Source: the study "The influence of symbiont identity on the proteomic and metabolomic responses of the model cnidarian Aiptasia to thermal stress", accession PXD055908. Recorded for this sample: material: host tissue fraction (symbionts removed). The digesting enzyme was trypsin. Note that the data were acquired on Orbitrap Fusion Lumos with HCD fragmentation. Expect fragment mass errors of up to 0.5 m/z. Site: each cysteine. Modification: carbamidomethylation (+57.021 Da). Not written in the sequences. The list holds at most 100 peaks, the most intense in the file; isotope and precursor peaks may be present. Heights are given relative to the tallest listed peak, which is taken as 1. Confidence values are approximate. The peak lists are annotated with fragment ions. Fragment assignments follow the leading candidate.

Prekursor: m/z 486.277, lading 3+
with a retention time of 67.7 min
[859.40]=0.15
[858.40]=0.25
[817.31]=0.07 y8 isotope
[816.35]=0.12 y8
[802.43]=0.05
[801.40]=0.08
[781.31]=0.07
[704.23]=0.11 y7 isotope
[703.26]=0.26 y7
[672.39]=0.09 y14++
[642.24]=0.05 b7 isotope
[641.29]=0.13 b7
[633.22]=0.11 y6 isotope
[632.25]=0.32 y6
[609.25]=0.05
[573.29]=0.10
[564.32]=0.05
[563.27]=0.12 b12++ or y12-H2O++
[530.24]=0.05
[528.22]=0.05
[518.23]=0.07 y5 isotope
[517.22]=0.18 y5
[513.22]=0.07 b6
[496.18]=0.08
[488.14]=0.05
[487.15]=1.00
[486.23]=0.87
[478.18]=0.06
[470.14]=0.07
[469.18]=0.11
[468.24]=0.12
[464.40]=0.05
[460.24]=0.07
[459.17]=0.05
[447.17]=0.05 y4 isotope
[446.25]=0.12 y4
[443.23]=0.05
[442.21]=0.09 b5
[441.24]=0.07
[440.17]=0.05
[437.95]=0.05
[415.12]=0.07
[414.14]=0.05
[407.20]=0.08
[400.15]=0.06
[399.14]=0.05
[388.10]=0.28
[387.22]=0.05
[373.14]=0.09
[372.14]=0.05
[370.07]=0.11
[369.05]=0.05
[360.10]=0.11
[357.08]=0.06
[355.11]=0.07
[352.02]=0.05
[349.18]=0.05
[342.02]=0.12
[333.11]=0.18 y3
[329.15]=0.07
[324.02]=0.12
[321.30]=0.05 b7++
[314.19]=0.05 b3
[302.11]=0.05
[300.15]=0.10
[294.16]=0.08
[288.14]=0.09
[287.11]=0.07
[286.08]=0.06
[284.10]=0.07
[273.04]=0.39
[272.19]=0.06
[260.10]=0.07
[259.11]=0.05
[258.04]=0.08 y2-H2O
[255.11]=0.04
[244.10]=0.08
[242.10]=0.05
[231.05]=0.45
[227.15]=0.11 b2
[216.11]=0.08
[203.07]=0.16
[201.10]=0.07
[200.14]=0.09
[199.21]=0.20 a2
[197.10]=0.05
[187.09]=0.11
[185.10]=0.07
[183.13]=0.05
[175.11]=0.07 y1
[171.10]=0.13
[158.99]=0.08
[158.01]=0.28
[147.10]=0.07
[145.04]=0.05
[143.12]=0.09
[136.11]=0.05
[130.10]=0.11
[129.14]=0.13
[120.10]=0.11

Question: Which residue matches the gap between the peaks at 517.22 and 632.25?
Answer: The gap comes to 115.03. The residue that fits is aspartate (D), residue mass 115.03.

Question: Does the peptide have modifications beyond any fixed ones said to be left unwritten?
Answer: No modification to report.

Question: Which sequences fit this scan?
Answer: IISGAAQLADALGTR
Est. probability: 0.99

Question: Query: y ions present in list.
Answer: y1, y3, y4, y5, y6, y7, y8 and y14.

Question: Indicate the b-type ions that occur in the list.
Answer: b2, b3, b5, b6 and b7.

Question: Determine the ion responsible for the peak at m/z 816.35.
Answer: That peak, m/z 816.35, is y8: the last 8 residues (LADALGTR), charge 1+.

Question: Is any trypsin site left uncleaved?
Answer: None were missed.